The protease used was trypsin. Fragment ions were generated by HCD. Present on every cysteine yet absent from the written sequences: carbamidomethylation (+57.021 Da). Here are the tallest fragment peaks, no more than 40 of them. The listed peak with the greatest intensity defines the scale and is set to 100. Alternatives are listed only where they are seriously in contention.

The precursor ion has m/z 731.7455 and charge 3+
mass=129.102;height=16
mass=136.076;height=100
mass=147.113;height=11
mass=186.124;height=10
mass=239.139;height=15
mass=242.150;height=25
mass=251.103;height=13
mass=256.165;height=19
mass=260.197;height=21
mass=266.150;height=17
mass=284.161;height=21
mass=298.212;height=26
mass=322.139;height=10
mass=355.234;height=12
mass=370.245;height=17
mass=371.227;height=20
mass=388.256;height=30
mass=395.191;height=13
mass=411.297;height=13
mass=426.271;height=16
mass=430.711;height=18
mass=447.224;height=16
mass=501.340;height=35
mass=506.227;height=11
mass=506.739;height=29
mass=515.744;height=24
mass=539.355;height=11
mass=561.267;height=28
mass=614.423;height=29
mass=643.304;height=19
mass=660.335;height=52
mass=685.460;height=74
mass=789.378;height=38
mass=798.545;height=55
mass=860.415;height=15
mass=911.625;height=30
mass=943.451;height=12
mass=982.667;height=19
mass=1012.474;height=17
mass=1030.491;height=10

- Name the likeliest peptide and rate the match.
  (ac)-QLYNVEATSYALLALLQLK (0.99)

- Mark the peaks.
  136.076	immonium Y
685.460	y6
798.545	y7
660.335	b5
789.378	b6
501.340	y4
388.256	y3
911.625	y8
614.423	y5
561.267	b4
298.212	internal ALL
242.150	internal LQ
284.161	b2
260.197	y2
371.227	y3-NH3
643.304	b5-NH3
982.667	y9
256.165	a2
266.150	b2-H2O
370.245	y3-H2O
426.271	internal ALLQ
129.102	y1-H2O
447.224	b3
860.415	b7
411.297	internal LLAL
251.103	internal SY
943.451	b8-H2O
355.234	internal LLQ
147.113	y1
506.227	internal YNVE
1030.491	b9-H2O
322.139	internal SYA